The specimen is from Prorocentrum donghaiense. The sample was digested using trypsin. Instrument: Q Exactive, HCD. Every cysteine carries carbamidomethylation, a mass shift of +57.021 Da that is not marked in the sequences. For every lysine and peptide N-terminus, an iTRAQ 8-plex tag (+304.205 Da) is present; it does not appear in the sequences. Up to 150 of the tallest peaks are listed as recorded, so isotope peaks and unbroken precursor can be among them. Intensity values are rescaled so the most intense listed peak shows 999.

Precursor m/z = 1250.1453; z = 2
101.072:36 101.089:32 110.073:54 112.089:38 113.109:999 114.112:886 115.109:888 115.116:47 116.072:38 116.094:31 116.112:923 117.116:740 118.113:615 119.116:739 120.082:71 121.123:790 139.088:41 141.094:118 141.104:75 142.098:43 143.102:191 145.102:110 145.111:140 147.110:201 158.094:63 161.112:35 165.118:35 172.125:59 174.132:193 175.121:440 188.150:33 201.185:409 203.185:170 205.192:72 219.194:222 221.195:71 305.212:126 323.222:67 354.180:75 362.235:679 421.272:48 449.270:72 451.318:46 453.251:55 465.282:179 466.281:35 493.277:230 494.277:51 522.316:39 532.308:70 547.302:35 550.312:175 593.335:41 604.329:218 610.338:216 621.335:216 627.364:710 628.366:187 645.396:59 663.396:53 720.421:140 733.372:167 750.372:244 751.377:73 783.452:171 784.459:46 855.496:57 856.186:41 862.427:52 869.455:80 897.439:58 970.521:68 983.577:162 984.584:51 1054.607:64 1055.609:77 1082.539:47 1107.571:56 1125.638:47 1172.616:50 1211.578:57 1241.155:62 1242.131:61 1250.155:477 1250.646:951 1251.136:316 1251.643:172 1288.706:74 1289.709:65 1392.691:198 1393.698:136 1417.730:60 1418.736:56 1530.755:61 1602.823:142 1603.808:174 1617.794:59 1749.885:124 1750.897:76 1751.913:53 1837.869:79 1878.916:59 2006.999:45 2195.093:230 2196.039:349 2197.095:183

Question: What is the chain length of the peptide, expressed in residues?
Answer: 21 residues in total.

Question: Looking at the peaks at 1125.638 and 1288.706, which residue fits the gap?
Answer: Gap: 163.068 | Match: tyrosine (Y) | Residue mass: 163.063

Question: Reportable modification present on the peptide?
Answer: None to report.

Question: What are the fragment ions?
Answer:
* 175.12 = y1
* 627.36 = y6
* 783.45 = y8
* 983.58 = y10
* 1054.61 = y11
* 1125.64 = y12
* 1288.71 = y13
* 1417.73 = y14
* 1602.82 = y16
* 1749.89 = y17
* 1878.92 = y18
* 2007.00 = y19
* 362.24 = b1
* 493.28 = b2
* 621.34 = b3
* 750.37 = b4
* 897.44 = b5
* 1082.54 = b7
* 1211.58 = b8
* 158.09 = y1-NH3
* 610.34 = y6-NH3
* 465.28 = a2
* 593.34 = a3
* 869.46 = a5
* 1241.16 = parent-H2O²⁺
* 354.18 = int(PAGQ)
* 101.07 = immonium Q
* 112.09 = immonium R-NH3
* 305.21 = cleaved tag
* 113.11 = tag reporter
* 114.11 = tag reporter
* 115.11 = tag reporter
* 115.12 = tag reporter
* 116.11 = tag reporter
* 117.12 = tag reporter
* 118.11 = tag reporter
* 119.12 = tag reporter
* 121.12 = tag reporter
* 466.28 = a2 13C
* 494.28 = b2 13C
* 628.37 = y6 13C
* 751.38 = b4 13C
* 784.46 = y8 13C
* 984.58 = y10 13C
* 1055.61 = y11 13C
* 1289.71 = y13 13C
* 1418.74 = y14 13C
* 1750.90 = y17 13C
* 1751.91 = y17 13C2

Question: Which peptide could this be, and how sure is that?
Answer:
#1 GMQEFGQEYAASLGVPAGQVR | probable, 90%

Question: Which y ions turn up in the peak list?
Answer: y1, y6, y8, y10, y11, y12, y13, y14, y16, y17, y18 and y19.

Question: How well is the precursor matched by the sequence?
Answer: A theoretical m/z of 1250.1338 puts the error at +9.2 ppm.

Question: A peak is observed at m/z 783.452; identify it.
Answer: The ion y8 gives the peak at m/z 783.452; it corresponds to the last 8 residues (GVPAGQVR), charge 1+.

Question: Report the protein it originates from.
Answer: PPM-type phosphatase domain-containing protein (PCOR1329_LOCUS5286, A0ABN9PRC8, Prorocentrum cordatum), residues 1341 to 1361; it is shared, with other genes numbering 1.